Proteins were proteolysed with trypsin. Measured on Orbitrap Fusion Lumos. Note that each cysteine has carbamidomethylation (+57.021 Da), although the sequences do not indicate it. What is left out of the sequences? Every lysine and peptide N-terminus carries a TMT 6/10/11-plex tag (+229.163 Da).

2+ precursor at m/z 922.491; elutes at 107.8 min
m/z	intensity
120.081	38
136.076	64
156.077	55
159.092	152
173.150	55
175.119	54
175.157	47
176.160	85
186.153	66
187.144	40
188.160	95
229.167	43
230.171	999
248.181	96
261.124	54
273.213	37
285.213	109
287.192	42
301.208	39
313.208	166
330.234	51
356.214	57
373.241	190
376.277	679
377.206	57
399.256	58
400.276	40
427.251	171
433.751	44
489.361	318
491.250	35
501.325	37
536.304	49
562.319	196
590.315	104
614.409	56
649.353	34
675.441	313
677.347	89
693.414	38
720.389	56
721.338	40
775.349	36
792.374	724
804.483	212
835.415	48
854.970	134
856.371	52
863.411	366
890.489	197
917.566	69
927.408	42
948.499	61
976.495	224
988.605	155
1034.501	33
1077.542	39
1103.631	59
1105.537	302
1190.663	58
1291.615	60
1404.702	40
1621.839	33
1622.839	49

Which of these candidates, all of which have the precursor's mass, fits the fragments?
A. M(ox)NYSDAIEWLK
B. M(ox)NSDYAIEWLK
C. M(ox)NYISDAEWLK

The answer is A. Matching b and y ions: 12 for A, 10 for B and 7 for C.

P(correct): 99%
Interpreted peaks:
136.076: imm Y
159.092: imm W
230.171: whole tag
376.277: y1
377.206: b1
427.251: b2-CH4SO
489.361: y2
491.250: b2
590.315: b3-CH4SO
675.441: y3
677.347: b4-CH4SO
792.374: b5-CH4SO
804.483: y4
856.371: b5
863.411: b6-CH4SO
890.489: p-CH4SO^2+
917.566: y5
927.408: b6
976.495: b7-CH4SO
988.605: y6
1103.631: y7
1105.537: b8-CH4SO
1190.663: y8
1291.615: b9-CH4SO
1404.702: b10-CH4SO